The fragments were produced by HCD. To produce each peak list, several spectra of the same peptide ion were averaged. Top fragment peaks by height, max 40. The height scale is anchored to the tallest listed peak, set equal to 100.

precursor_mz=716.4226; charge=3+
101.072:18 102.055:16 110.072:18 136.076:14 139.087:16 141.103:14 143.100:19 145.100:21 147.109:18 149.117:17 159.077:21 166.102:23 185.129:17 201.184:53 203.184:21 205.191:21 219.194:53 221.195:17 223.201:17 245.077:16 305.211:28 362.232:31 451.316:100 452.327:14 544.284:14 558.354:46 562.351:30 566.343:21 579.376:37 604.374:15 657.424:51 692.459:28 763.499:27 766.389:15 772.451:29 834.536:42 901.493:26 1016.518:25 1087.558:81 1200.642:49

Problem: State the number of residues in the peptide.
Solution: The peptide has 15 residues.

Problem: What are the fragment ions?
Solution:
y(1) +K(itraq8): 451.316
y(2) +Q: 579.376
y(3) +L: 692.459
y(4) +A: 763.499
y(5) +A: 834.536
b(1) +(itraq8)-G: 362.232
b(3) +PV: 558.354
b(4) +V: 657.424
b(5) +D: 772.451
b(6) +E: 901.493
b(7) +N(deam): 1016.518
b(8) +A: 1087.558
b(9) +L: 1200.642
y(2)-NH3: 562.351
internal AL: 185.129
internal DE: 245.077
immonium Q: 101.072
immonium E: 102.055
whole tag: 305.211
y(1) iso1: 452.327

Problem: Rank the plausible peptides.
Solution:
1) (itraq8)-GPVVDEN(deam)ALIAALQK(itraq8) [very high, 99%]

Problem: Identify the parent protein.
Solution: Glyoxylate/hydroxypyruvate reductase B (ghrB, P37666), residues 238 to 252.

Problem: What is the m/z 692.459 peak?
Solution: You are looking at y(3) at m/z 692.459, which corresponds to the last 3 residues (LQK), charge 1+.

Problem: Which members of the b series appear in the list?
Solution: b1, b3, b4, b5, b6, b7, b8 and b9.

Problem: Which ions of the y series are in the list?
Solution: y1, y2, y3, y4 and y5.